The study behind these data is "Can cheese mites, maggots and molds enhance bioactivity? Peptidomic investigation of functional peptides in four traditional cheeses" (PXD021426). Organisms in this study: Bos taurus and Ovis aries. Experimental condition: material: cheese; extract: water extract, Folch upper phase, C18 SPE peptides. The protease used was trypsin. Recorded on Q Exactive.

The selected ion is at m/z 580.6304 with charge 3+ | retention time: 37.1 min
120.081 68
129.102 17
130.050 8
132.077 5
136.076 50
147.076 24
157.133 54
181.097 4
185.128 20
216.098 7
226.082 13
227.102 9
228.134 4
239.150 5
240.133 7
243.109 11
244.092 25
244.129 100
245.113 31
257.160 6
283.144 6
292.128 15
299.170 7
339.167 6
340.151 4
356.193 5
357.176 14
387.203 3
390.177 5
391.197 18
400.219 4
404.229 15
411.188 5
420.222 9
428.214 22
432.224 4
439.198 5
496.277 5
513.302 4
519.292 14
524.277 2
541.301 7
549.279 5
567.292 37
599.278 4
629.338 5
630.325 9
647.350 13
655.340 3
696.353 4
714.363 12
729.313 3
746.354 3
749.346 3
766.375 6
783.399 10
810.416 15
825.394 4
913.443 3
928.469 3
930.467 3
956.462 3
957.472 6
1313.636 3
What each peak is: 147.076 is y1; 244.129 is y2; 391.197 is y3; 519.292 is y4; 647.350 is y5; 810.416 is y6; 185.128 is b2; 299.170 is b3; 428.214 is b4; 541.301 is b5; 655.340 is b6; 783.399 is b7; 930.467 is b8; 130.050 is y1-NH3; 227.102 is y2-NH3; 630.325 is y5-NH3; 411.188 is b4-NH3; 766.375 is b7-NH3; 913.443 is b8-NH3; 157.133 is a2; 400.219 is a4; 513.302 is a5; 216.098 is int NE-CO; 226.082 is int NE-H2O; 228.134 is int LN; 243.109 is int NQ; 244.092 is int NE; 257.160 is int QK; 292.128 is int YQ; 339.167 is int LNE-H2O; 356.193 is int INQ; 357.176 is int LNE; 390.177 is int NQF; 404.229 is int QKF; 420.222 is int YQK; 439.198 is int QFY; 567.292 is int FYQK; 120.081 is imm. F; 136.076 is imm. Y
Peptide call: ALNEINQFYQKFPQ
P(correct): 0.99
Modifications: none
Chemical formula: C81H118N20O23
Calculated monoisotopic mass: 1738.8679 Da
Mass error: +0.9 ppm
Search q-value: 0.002